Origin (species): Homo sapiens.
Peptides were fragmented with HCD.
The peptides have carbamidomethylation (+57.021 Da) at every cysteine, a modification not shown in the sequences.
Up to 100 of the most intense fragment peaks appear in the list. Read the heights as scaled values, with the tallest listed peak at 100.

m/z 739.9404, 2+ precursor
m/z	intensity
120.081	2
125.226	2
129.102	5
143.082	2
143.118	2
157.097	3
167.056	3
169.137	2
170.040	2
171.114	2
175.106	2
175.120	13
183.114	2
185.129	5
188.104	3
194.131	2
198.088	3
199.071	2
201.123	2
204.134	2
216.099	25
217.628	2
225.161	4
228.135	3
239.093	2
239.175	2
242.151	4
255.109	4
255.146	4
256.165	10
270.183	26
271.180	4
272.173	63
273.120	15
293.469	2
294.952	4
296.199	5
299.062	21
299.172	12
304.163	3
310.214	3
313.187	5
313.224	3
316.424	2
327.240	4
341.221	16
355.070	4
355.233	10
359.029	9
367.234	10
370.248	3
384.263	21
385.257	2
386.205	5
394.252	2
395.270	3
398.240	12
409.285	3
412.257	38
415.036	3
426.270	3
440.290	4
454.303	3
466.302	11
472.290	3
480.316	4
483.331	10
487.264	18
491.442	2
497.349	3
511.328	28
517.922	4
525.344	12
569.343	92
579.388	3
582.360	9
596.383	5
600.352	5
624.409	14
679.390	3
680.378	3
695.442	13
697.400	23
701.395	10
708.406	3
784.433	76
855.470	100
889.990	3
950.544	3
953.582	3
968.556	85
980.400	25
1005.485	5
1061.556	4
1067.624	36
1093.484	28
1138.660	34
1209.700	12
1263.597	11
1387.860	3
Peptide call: GVLAAVLASQPSIPR
Reliability: secure
Molecular formula: C66H115N19O19
Monoisotopic mass: 1477.8617 Da
Error: +3.1 ppm
Explained intensity: 70%
Protein match: RalBP1-associated Eps domain-containing protein 1 (REPS1, Q96D71)
Protein positions: 725-739
Neutral mass: 1477.866 Da
Order taken from the database: G1-V2
Fragment assignments:
- 129.102: a2
- 143.082: int AA
- 143.118: int AV-28
- 157.097: b2
- 171.114: int AV
- 175.120: y1
- 183.114: int SI-18
- 185.129: int LA
- 188.104: int SQ-28
- 198.088: int SQ-18
- 201.123: int SI
- 216.099: int SQ
- 242.151: int AAV
- 255.146: y2-17
- 256.165: int LAA
- 270.183: b3
- 272.173: y2
- 313.224: a4
- 341.221: b4
- 355.233: int VLAA
- 384.263: a5
- 385.257: y3
- 412.257: b5
- 472.290: y4
- 483.331: a6
- 511.328: b6
- 569.343: y5
- 624.409: b7
- 679.390: y6-18
- 680.378: y6-17
- 695.442: b8
- 697.400: y6
- 784.433: y7
- 855.470: y8
- 950.544: y9-18
- 968.556: y9
- 1067.624: y10
- 1138.660: y11
- 1209.700: y12